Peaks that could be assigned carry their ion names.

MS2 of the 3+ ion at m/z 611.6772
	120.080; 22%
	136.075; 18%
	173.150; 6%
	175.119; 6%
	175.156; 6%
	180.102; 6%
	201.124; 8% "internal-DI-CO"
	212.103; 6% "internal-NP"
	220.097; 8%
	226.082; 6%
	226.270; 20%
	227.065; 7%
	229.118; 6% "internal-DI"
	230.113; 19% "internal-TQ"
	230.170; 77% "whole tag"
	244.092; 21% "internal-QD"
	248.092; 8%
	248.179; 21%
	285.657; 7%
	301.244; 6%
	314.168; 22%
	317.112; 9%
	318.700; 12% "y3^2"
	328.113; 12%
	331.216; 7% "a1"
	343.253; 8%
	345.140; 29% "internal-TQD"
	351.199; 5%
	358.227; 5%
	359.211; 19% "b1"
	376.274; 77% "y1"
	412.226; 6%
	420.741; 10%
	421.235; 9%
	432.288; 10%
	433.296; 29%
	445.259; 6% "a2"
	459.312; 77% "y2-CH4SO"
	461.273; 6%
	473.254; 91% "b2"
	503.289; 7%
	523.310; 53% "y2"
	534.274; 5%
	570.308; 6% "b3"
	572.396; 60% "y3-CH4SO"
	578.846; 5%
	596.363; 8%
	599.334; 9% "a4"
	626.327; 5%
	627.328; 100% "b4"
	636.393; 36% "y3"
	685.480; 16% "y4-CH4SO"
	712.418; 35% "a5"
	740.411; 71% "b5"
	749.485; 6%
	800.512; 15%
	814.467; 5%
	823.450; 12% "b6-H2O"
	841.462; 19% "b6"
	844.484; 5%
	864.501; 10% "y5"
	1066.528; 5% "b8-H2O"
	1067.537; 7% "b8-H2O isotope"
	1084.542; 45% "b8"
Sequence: (+229.16)-ENPGLTQDIIM(+15.99)K(+229.16) - near certain
Precursor error: -1.2 ppm
Bond coverage: 11 of 11
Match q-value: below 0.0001
Observed mass: 1832.010 Da

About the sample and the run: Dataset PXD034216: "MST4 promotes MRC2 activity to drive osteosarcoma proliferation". This sample is of Homo sapiens origin. Experimental condition: strain: SaOS-2; material: osteosarcoma cells; tmt mix: MST4 overexpression and empty vector control, three replicates each. The peptides come from proteins digested with trypsin. For these measurements the instrument was Orbitrap Fusion and fragmentation was done by HCD.